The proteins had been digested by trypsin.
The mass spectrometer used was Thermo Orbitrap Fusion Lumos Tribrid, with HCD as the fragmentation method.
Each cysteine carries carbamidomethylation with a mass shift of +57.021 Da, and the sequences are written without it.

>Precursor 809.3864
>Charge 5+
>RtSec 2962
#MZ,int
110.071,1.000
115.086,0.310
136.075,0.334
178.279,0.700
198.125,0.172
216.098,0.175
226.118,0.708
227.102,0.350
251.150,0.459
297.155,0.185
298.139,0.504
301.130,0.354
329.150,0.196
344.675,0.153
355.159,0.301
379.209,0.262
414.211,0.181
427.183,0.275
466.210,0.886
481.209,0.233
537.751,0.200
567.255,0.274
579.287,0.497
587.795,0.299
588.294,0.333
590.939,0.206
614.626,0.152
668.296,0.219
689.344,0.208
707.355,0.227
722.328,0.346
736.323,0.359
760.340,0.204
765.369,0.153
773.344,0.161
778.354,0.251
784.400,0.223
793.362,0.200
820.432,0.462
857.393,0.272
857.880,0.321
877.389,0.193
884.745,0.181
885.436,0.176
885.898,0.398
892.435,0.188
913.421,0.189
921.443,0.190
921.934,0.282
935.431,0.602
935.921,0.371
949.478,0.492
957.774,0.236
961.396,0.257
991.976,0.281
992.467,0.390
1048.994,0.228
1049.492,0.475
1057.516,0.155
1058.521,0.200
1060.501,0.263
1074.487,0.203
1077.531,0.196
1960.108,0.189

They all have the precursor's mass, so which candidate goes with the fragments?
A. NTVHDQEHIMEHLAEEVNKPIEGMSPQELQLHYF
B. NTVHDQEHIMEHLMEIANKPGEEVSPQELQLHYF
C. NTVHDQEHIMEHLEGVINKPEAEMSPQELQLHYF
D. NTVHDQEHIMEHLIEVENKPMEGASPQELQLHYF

Answer: C
The counts of b and y ions that match are 15 for A, 15 for B, 21 for C and 15 for D.

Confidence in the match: almost certain
Fragment annotation: [(110.071, "H immonium"), (466.210, "y(3)"), (226.118, "int. PQ"), (935.431, "b(16)²⁺"), (298.139, "b(3)-NH3"), (579.287, "y(4)"), (949.478, "y(7)"), (1049.492, "b(18)²⁺ iso1"), (820.432, "y(6)"), (251.150, "int. HI"), (885.898, "b(15)²⁺"), (736.323, "b(12)²⁺"), (301.130, "int. HY"), (227.102, "int. PE"), (136.075, "Y immonium"), (588.294, "y(9)²⁺ iso1"), (355.159, "int. PQE"), (587.795, "y(9)²⁺"), (991.976, "b(17)²⁺"), (427.183, "int. PEAE"), (567.255, "b(5)"), (857.393, "b(14)²⁺"), (1060.501, "y(8)-NH3"), (379.209, "int. QLH"), (961.396, "b(8)"), (481.209, "b(8)²⁺"), (1048.994, "b(18)²⁺"), (707.355, "y(5)"), (590.939, "b(15)³⁺"), (1074.487, "b(9)"), (537.751, "b(9)²⁺"), (329.150, "y(2)"), (1077.531, "y(8)"), (877.389, "b(15)-NH3²⁺"), (297.155, "b(3)-H2O"), (414.211, "int. LHY"), (216.098, "b(2)"), (198.125, "int. PQ-CO")]